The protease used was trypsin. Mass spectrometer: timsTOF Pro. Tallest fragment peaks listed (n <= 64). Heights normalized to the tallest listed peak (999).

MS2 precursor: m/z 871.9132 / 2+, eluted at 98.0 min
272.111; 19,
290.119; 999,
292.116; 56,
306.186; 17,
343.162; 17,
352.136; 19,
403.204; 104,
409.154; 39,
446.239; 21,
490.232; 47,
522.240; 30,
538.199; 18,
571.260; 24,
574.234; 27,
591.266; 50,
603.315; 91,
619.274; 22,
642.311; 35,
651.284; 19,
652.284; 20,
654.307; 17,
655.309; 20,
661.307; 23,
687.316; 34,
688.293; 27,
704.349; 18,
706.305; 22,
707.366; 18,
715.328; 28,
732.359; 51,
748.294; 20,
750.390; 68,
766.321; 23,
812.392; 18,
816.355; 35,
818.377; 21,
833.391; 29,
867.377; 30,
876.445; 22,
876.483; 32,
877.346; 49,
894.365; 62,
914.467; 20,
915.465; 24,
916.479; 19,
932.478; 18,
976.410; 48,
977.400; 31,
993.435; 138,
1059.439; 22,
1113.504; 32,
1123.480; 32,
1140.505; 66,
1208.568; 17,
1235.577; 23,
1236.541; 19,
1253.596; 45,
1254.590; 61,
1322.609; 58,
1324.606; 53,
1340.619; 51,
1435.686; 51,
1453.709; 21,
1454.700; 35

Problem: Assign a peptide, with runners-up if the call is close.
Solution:
* GMYGIENEVFLSLPC(+71.04), confident

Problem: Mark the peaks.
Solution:
y2	290.12
int(NEV)	343.16
b3	352.14
y3	403.20
b4	409.15
y4	490.23
b5	522.24
y5	603.32
b6	651.28
b7-NH3	748.29
y6	750.39
b8-NH3	877.35
b8	894.37
b9-NH3	976.41
b9	993.44
b10-NH3	1123.48
b10	1140.51
b11-H2O	1235.58
b11-NH3	1236.54
b11	1253.60
b11 13C	1254.59
b12-H2O	1322.61
b12	1340.62
b13-H2O	1435.69
b13	1453.71

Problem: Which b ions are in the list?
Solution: b3, b4, b5, b6, b8, b9, b10, b11, b12 and b13.